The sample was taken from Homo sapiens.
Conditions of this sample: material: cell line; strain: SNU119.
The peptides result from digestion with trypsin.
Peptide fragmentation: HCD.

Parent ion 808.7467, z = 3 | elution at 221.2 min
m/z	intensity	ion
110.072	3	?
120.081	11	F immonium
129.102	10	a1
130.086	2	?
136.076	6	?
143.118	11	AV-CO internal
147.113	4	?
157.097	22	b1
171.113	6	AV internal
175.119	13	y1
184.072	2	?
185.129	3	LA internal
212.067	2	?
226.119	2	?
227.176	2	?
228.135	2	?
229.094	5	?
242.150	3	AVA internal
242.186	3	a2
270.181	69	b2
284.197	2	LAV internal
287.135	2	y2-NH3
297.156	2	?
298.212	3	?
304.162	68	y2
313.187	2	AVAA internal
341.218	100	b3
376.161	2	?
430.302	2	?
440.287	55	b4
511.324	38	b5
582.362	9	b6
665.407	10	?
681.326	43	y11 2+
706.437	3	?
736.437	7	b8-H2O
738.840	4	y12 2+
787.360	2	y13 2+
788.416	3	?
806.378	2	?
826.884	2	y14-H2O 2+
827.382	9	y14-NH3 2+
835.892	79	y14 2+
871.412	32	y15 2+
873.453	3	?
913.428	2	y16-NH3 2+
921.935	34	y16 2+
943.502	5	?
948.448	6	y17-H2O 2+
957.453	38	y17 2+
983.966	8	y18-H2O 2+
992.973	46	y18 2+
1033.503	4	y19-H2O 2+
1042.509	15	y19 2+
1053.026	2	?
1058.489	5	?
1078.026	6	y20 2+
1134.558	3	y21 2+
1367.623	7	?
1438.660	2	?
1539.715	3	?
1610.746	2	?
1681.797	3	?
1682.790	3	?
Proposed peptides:
1) [Carbamyl]-LLAVAATAPPDAPNREEVFDER: 0.99
Mods: carbamylation on the N-terminus; Elemental formula: C105H166N30O36; Intensity explained: 89%; Backbone bonds with an ion: 13 of 21; From protein: Vinculin (VCL, P18206); Location: 608-629; Protein's organism: Homo sapiens; Order not shown by the fragments: A12-D20